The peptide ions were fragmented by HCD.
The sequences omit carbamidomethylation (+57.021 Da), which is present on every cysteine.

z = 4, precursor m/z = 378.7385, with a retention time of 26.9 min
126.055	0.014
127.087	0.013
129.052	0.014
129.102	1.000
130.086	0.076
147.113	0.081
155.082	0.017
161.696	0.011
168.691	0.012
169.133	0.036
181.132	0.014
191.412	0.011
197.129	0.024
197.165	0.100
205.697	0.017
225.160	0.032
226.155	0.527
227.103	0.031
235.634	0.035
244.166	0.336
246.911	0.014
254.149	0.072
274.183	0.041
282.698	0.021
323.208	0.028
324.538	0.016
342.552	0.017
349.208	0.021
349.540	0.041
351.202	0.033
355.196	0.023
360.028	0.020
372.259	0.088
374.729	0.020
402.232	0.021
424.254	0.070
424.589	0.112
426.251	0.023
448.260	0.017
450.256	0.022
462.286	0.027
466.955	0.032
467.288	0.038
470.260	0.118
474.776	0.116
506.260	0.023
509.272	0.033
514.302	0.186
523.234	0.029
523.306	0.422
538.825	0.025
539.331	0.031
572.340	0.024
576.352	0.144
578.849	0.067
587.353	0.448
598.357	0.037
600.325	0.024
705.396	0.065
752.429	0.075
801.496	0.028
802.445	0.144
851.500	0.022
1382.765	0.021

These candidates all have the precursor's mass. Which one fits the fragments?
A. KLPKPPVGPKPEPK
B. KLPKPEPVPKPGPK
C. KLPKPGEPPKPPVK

Option: A; peptide: KLPKPPVGPKPEPK. Matched b and y fragment ions: 14 for A, 8 for B and 7 for C.

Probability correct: 99%
Interpreted peaks:
147.113 → y1
244.166 → y2
470.260 → y4
235.634 → y4^2+
598.357 → y5
752.429 → y7
851.500 → y8
426.251 → y8^2+
474.776 → y9^2+
523.306 → y10^2+
349.208 → y10^3+
587.353 → y11^2+
424.254 → y12^3+
282.698 → b5^2+
129.102 → y1-H2O
130.086 → y1-NH3
226.155 → y2-H2O
355.196 → y3-H2O
514.302 → y10-H2O^2+
225.160 → b2-NH3
274.183 → b5-NH3^2+
127.087 → GP-CO internal
155.082 → GP internal
169.133 → PV-CO internal
197.129 → PV internal
227.103 → PE internal
254.149 → PVG internal
323.208 → PKP internal
351.202 → PPVG internal
576.352 → PKPPVG internal